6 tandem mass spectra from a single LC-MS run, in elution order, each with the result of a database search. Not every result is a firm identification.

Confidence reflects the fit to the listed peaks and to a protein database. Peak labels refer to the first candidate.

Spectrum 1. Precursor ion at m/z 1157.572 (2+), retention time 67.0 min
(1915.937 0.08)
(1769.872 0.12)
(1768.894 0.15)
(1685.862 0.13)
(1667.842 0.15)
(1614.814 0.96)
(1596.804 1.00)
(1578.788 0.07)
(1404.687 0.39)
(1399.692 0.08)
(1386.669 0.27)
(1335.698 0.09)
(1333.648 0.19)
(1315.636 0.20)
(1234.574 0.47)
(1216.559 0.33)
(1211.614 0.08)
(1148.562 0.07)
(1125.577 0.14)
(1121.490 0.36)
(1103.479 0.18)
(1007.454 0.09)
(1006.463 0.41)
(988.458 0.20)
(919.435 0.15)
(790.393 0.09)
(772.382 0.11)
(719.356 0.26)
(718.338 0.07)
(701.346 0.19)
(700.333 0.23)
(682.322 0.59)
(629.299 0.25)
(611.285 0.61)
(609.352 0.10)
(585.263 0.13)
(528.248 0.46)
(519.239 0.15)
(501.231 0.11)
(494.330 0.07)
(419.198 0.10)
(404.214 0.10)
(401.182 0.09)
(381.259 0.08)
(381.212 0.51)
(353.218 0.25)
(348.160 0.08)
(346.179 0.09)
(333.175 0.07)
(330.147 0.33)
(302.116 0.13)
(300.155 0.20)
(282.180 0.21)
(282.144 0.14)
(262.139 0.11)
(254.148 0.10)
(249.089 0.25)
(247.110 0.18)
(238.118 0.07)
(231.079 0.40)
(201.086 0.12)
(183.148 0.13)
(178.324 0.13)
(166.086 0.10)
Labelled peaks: 262.139 is y2 +DK, 333.175 is y3 +A, 404.214 is y4 +A, 519.239 is y5 +D, 719.356 is y7 +SL, 790.393 is y8 +A, 919.435 is y9 +E, 1006.463 is y10 +S, 1121.490 is y11 +D, 1234.574 is y12 +L, 1333.648 is y13 +V, 1404.687 is y14 +A, 1614.814 is y16 +PI, 1685.862 is y17 +A, 1768.894 is y18 +T[Dehydrated], 1915.937 is y19 +M[Oxidation], 201.086 is b2 +EA, 300.155 is b3 +V, 629.299 is b6 +VM[Oxidation]T[Dehydrated], 700.333 is b7 +A, 501.231 is y5-H2O, 701.346 is y7-H2O, 772.382 is y8-H2O, 988.458 is y10-H2O, 1103.479 is y11-H2O, 1216.559 is y12-H2O, 1315.636 is y13-H2O, 1386.669 is y14-H2O, 1596.804 is y16-H2O, 1667.842 is y17-H2O, 282.144 is b3-H2O, 381.212 is b4-H2O, 528.248 is b5-H2O, 611.285 is b6-H2O, 682.322 is b7-H2O, 1125.577 is parent-CH4SO++, 1148.562 is parent-H2O++, 231.079 is int(M[Oxidation]T[Dehydrated]), 247.110 is int(VM[Oxidation]), 282.180 is int(API), 302.116 is int(M[Oxidation]T[Dehydrated]A), 330.147 is int(VM[Oxidation]T[Dehydrated]), 346.179 is int(VVM[Oxidation]), 353.218 is int(APIA), 401.182 is int(VM[Oxidation]T[Dehydrated]A), 494.330 is int(PIAVL)
Suggested sequence: EAVVM[Oxidation]T[Dehydrated]APIAVLDSEASLDAADK
Confidence: 0.90
Bond coverage: 18 of 22; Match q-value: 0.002

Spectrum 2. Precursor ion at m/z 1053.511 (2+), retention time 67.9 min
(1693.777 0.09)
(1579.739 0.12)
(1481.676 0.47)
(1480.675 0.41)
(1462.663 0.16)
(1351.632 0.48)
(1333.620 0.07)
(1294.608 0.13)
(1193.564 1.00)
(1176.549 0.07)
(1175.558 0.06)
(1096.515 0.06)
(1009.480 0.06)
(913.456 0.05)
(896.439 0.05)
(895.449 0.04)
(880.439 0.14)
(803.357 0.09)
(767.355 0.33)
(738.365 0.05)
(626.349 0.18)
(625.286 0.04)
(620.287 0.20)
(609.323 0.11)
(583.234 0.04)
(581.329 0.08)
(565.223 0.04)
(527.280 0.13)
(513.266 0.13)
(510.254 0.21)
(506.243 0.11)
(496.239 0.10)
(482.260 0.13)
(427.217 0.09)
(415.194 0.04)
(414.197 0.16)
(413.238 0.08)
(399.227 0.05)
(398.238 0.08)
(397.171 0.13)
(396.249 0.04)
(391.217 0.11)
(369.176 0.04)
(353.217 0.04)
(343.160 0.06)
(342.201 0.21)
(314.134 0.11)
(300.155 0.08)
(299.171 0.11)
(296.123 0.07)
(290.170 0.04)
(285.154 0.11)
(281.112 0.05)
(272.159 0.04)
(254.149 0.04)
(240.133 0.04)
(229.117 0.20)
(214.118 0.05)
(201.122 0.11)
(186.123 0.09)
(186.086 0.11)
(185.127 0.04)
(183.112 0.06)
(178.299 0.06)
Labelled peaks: 290.170 is y2 +E[Methyl]K, 391.217 is y3 +T, 506.243 is y4 +D, 620.287 is y5 +N, 767.355 is y6 +F, 880.439 is y7 +I, 1009.480 is y8 +E, 1096.515 is y9 +S, 1193.564 is y10 +P, 1294.608 is y11 +T, 1351.632 is y12 +G, 1480.675 is y13 +E, 1579.739 is y14 +V, 1693.777 is y15 +N, 229.117 is b2 +LD, 342.201 is b3 +I, 413.238 is b4 +A, 527.280 is b5 +N, 626.349 is b6 +V, 913.456 is b9 +EGT, 272.159 is y2-H2O, 1175.558 is y10-H2O, 1333.620 is y12-H2O, 1462.663 is y13-H2O, 510.254 is b5-NH3, 609.323 is b6-NH3, 738.365 is b7-NH3, 895.449 is b9-H2O, 896.439 is b9-NH3, 201.122 is a2, 185.127 is int(IA), 186.086 is int(AN), 186.123 is int(NV-CO), 214.118 is int(NV), 285.154 is int(ANV), 296.123 is int(PSE-H2O), 299.171 is int(IAN), 300.155 is int(DIA), 314.134 is int(PSE), 343.160 is int(NVE), 398.238 is int(IANV), 414.197 is int(DIAN), 427.217 is int(PSEI), 1481.676 is y13 isotope
Suggested sequence: LDIANVEGTPSEIFNDTE[Methyl]K
Confidence: 0.90
Bond coverage: 16 of 18; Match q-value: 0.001

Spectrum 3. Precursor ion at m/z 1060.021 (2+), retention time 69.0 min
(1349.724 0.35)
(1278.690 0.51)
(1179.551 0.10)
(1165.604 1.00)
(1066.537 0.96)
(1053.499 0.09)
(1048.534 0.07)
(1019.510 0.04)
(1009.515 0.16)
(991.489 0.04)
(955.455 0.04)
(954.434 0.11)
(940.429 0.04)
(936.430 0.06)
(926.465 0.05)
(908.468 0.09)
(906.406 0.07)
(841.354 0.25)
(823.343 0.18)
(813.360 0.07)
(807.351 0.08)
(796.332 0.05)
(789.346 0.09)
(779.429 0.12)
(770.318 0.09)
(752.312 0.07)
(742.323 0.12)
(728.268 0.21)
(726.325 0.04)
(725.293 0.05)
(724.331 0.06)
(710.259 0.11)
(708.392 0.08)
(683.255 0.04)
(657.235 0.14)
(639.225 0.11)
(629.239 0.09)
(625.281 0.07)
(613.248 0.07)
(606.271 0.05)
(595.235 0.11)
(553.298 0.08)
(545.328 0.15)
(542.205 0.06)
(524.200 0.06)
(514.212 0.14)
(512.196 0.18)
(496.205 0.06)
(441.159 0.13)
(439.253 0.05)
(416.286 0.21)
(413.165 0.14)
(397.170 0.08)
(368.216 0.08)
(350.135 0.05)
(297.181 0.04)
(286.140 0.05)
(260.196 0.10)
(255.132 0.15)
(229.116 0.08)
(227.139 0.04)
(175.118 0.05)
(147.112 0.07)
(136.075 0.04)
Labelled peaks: 147.112 is y1 +K, 260.196 is y2 +I, 416.286 is y4 +GV, 545.328 is y5 +E, 708.392 is y6 +Y, 779.429 is y7 +A, 908.468 is y8 +E, 1009.515 is y9 +T, 1066.537 is y10 +G, 1165.604 is y11 +V, 1278.690 is y12 +I, 1349.724 is y13 +A, 229.116 is b2 +LD, 542.205 is b5 +T[Dehydrated]DD, 657.235 is b6 +D, 770.318 is b7 +L, 841.354 is b8 +A, 954.434 is b9 +I, 1053.499 is b10 +V, 1048.534 is y10-H2O, 524.200 is b5-H2O, 639.225 is b6-H2O, 752.312 is b7-H2O, 823.343 is b8-H2O, 936.430 is b9-H2O, 514.212 is a5, 629.239 is a6, 742.323 is a7, 813.360 is a8, 286.140 is int(EGV), 350.135 is int(YEG), 136.075 is imm Y
Suggested sequence: LDT[Dehydrated]DDDLAIVGTEAYEGVIK
Confidence: 0.30
Next best: LDTD[Dehydrated]DDLAIVGTEAYEGVIK 0.25; LDTDD[Dehydrated]DLAIVGTEAYEGVIK 0.25; another sequence or form 0.20
The doubt is over which residue is modified.

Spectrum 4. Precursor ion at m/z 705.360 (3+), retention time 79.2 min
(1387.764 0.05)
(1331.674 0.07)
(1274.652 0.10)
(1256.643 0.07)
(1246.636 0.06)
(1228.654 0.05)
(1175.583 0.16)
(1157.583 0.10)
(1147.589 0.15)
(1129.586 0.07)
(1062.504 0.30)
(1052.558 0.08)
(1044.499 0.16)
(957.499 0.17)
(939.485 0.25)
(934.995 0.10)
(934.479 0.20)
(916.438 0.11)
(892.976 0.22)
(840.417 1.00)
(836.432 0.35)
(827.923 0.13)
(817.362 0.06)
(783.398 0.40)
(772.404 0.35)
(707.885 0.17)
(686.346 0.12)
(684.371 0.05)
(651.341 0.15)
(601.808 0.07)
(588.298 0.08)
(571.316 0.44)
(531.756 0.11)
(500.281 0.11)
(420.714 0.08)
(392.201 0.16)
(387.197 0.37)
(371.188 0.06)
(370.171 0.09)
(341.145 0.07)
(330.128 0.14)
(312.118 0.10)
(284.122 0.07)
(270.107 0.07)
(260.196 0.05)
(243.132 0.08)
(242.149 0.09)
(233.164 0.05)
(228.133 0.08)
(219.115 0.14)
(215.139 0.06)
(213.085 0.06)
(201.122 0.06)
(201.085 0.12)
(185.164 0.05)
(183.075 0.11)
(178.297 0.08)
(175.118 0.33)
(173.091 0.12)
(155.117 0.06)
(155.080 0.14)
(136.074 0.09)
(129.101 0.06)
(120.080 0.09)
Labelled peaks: no ion series assigned
Suggested sequence: not identified

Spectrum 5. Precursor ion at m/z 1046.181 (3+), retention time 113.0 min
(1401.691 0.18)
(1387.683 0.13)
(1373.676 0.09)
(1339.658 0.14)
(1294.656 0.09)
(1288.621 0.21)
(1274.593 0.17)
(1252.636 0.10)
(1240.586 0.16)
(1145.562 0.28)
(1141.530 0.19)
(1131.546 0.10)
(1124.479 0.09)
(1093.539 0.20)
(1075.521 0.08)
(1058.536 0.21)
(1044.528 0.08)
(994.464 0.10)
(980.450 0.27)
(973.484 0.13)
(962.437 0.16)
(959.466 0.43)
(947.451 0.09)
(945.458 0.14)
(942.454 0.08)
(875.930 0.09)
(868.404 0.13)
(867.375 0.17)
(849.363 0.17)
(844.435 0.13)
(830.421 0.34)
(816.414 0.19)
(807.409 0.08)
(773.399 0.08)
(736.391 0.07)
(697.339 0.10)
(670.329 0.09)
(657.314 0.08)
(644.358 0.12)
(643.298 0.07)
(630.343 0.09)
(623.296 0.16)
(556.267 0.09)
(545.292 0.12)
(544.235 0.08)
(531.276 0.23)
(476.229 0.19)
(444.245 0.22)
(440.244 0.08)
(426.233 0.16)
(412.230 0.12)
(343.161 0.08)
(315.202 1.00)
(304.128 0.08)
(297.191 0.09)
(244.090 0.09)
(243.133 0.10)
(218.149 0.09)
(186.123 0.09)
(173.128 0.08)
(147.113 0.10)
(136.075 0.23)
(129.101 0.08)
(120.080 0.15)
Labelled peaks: 147.113 is y1 +K, 218.149 is y2 +A, 315.202 is y3 +P, 444.245 is y4 +E, 531.276 is y5 +S, 630.343 is y6 +V, 773.399 is y7 +E[Methyl], 830.421 is y8 +G, 959.466 is y9 +E, 1058.536 is y10 +V, 1145.562 is y11 +S, 1288.621 is y12 +E[Methyl], 1401.691 is y13 +L, 867.375 is b8, 980.450 is b9 +I, 1093.539 is b10 +I, 129.101 is y1-H2O, 297.191 is y3-H2O, 426.233 is y4-H2O, 849.363 is b8-H2O, 962.437 is b9-H2O, 1075.521 is b10-H2O, 173.128 is a2, 243.133 is int(EI), 244.090 is int(EN), 343.161 is int(NVE), 120.080 is imm F
Suggested sequence: LSFSSSEEIISNVENVLE[Methyl]SVEGE[Methyl]VSEPAK
Confidence: 0.55
Next best: LSFSSSEEIISNVE[Methyl]NVLESVEGE[Methyl]VSEPAK 0.30; another sequence or form 0.15
The doubt is over which residue is modified.

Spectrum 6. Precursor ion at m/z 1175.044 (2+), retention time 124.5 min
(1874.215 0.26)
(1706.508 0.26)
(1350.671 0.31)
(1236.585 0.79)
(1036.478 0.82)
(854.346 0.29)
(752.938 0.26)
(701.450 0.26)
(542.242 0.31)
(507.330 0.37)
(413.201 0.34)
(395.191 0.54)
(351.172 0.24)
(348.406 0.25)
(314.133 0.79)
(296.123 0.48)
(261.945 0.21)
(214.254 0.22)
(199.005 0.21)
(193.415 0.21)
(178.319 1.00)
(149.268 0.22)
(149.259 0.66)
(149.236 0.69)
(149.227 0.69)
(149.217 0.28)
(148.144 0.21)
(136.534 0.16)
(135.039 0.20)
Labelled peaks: 1036.478 is y10, 1236.585 is y12 +TV, 314.133 is b3 +[Delta:H(2)C(2)]-EGT, 413.201 is b4 +V, 542.242 is b5 +E, 296.123 is b3-H2O, 395.191 is b4-H2O, 854.346 is b9-H2O
Suggested sequence: [Delta:H(2)C(2)]-EGTVEDGSAQITVSASAESDEIK
Confidence: 0.40
Next best: another sequence or form 0.60

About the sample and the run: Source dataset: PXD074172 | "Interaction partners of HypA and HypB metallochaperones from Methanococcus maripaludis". Sampled organism(s): Methanococcus maripaludis. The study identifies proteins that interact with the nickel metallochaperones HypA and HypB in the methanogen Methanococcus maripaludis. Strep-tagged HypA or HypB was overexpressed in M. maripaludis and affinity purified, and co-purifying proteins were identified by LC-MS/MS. The protein sample was treated with trypsin for digestion. Note that the instrument was Orbitrap Fusion Lumos.